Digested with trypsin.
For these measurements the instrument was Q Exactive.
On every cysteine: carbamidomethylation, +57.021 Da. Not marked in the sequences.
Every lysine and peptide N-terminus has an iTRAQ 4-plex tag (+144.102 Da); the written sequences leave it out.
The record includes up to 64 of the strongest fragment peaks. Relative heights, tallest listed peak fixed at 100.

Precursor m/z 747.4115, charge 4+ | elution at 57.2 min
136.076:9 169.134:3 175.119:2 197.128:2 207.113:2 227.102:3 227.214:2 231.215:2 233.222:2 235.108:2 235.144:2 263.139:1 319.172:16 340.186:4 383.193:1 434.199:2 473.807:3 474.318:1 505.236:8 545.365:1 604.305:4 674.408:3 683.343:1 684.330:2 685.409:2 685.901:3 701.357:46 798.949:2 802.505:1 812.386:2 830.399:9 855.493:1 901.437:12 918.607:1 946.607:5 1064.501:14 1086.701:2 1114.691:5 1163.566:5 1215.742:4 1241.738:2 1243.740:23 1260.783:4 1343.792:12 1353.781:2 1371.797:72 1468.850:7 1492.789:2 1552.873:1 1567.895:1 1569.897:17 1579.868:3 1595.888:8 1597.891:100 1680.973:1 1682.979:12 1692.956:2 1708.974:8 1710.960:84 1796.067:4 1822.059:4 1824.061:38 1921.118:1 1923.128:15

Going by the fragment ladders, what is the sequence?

Precursor m/z 747.4115 at 4+ works out to 2985.617 Da neutral mass.

y ladder, starting at 19.018 for water plus a proton, read from the C-terminus:
y1 175.119: +156.101 = R
y3 319.172: +144.053 = a gap that may be G + S (this step gives no order)
y4 434.199: +115.027 = D
y5 505.236: +71.037 = A
y6 604.305: +99.069 = V
y7 701.357: +97.052 = P
y8 830.399: +129.042 = E
y9 901.437: +71.038 = A
y10 1064.501: +163.064 = Y
y11 1163.566: +99.065 = V
The last y ion falls 1823.06 short of MH+, which corresponds to a gap (residues unknown)

With a proton (1.007) as the starting point, the b ladder from the N-terminus reads:
b? 545.365: +544.358 = a gap that may be K(+144.10) + Q, after taking off the terminal +144.10 (this step gives no order)
b? 674.408: +129.043 = E
b? 946.607: +272.199 = K(+144.10)
b? 1114.691: +168.084 = a gap that may be A + P (this step gives no order)
b? 1243.740: +129.049 = E
b? 1371.797: +128.057 = Q
b? 1468.850: +97.053 = P
b? 1597.891: +129.041 = E
b? 1824.061: +226.170 = tentatively L/I + L/I
b? 1923.128: +99.067 = V

Partial sequence: [544.358 Da]EK[168.084 Da]EQPE[226.170 Da]VYAEPVAD[144.053 Da]R.

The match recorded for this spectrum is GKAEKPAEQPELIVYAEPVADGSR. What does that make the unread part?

544.358 Da is [+144.1021]-GK[+144.1021]A, whose residues add up to 544.358.
168.084 Da is PA, whose residues add up to 168.090.
226.170 Da is LI, whose residues add up to 226.168.
144.053 Da is GS, whose residues add up to 144.053.
Its calculated mass is 2985.614 Da, and the precursor gives 2985.617.

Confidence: very high
Explained peaks: 1597.891 (b11), 1371.797 (b9), 701.357 (y7), 1824.061 (b13), 1243.740 (b8), 1569.897 (a11), 319.172 (y3), 1923.128 (b14), 1064.501 (y10), 901.437 (y9), 136.076 (immonium Y), 830.399 (y8), 505.236 (y5), 1468.850 (b10), 1114.691 (b7), 946.607 (b5), 1163.566 (y11), 604.305 (y6), 340.186 (int. PEL), 1215.742 (a8), 1796.067 (a13), 169.134 (int. PV-28), 674.408 (b4), 473.807 (b5^2), 227.102 (int. PE), 1579.868 (b11-18), 812.386 (y8-18), 434.199 (y4), 1353.781 (b9-18), 207.113 (int. YA-28), 235.108 (int. YA), 175.119 (y1), 684.330 (y7-17), 197.128 (int. PV), 1086.701 (a7), 1692.956 (b12-18), 235.144 (int. VY-28), 383.193 (int. PVAD), 263.139 (int. VY), 683.343 (y7-18), 545.365 (b3), 918.607 (a5)